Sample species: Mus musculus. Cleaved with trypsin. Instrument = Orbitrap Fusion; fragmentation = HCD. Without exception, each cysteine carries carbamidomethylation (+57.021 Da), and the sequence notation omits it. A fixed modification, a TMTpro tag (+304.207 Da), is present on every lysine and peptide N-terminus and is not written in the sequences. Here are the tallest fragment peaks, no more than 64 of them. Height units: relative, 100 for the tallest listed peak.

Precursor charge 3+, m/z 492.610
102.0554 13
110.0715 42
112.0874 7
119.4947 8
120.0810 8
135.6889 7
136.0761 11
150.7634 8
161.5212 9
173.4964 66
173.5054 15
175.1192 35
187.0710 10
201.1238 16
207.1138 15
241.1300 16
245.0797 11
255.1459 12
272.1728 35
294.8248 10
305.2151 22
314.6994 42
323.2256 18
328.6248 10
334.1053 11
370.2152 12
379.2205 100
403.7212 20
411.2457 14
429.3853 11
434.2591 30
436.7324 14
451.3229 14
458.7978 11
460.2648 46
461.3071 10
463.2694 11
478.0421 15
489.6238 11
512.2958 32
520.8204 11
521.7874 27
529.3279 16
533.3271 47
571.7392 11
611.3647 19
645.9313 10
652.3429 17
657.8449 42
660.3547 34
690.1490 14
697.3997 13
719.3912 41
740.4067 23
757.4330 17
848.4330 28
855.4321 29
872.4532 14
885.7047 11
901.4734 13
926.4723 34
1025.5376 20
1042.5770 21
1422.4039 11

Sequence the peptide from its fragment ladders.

The precursor m/z of 492.610 at charge 3+ translates to a neutral mass of 1474.808 Da.

y ladder as read from the C-terminus, with water plus a proton (19.018) as the base:
y1 175.1192: +156.1014 = R
y2 272.1728: +97.0536 = P
y(n) 757.4330: +485.2602 = an unassigned stretch
y(n) 872.4532: +115.0202 = D
Taking the last y ion from MH+ leaves 603.36 = possibly L/I + W, after taking off the terminal +304.21 (order not shown)

b-ion series, N-terminus onward, starting at 1.007 (a proton):
b1 434.2591: +433.2518 = E with the terminal +304.21
b2 533.3271: +99.0680 = V
b(n) 719.3912: +186.0641 = possibly W, or A + D, or E + G (order not shown)
b(n) 848.4330: +129.0418 = E

The complement of y 872.4532 lies 71.04 from b 533.3271: A
The complement of y 272.1728 lies 356.22 from b 848.4330: an unassigned stretch

These steps get as far as EVADE<gap 356.22>PR, leaving the gaps open.

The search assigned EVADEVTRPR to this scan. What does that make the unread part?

356.22 Da is VTR, whose residues add up to 356.217.
Calculated mass 1474.806 Da; observed 1474.808 Da.

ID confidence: very high
Labelled peaks: y1 (175.1192); y2 (272.1728); y5++ (314.6994); y6 (757.4330); y6++ (379.2205); y7 (872.4532); y7++ (436.7324); y9++ (521.7874); b1 (434.2591); b2 (533.3271); b4 (719.3912); b5 (848.4330); y2-NH3 (255.1459); y3-NH3 (411.2457); y4-NH3 (512.2958); y5-NH3 (611.3647); y6-NH3 (740.4067); y6-H2O++ (370.2152); y7-NH3 (855.4321); y8-NH3 (926.4723); y9-NH3 (1025.5376); internal-AD (187.0710); internal-VT (201.1238); internal-DE (245.0797); imm(E) (102.0554); imm(R-NH3) (112.0874); intact tag (305.2151)